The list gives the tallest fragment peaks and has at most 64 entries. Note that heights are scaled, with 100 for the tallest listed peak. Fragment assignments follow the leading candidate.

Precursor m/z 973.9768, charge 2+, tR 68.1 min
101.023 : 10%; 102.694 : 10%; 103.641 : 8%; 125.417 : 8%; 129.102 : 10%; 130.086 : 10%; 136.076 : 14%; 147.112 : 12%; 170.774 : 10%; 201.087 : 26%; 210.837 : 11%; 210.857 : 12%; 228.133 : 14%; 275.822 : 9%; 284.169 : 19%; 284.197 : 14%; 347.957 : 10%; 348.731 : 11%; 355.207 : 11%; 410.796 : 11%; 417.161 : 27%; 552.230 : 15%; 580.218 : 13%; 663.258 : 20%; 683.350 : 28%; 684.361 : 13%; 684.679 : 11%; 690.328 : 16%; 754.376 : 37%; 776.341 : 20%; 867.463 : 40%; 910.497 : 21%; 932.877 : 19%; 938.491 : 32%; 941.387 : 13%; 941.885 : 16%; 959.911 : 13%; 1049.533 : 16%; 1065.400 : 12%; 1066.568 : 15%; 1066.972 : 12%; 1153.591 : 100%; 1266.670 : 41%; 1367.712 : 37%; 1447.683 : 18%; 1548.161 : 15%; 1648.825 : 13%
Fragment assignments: {"129.102": "y1-H2O", "130.086": "y1-NH3", "136.076": "Imm-Y", "147.112": "y1", "201.087": "b2", "284.169": "y2", "355.207": "y3", "417.161": "b4", "552.230": "a5", "580.218": "b5", "663.258": "b6-H2O", "683.350": "y6", "684.361": "y13²⁺", "754.376": "y7", "776.341": "b7-H2O", "867.463": "y8", "938.491": "y9", "1049.533": "y10-NH3", "1066.568": "y10", "1153.591": "y11", "1266.670": "y12", "1367.712": "y13"}
Top candidate: AETDYTISQALAAQEAHK [99%]
Chemical formula: C83H131N23O31
Calculated monoisotopic mass: 1945.9381 Da
Precursor mass error: +0.5 ppm
Share of listed intensity explained: 64%
Precursor neutral mass: 1945.939 Da

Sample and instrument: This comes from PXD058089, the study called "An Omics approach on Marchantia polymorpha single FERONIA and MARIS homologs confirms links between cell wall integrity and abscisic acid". Organism: Marchantia polymorpha. The sample: run type: fraction series; material: thallus with rhizoids; pooled conditions: Tak-1, Tak-2, Mpfer-1, Mpmri-1; extract: strong cation exchange fractionation; fraction: SCX fraction 6. The digesting enzyme was trypsin. Acquisition: HCD on Q Exactive Plus.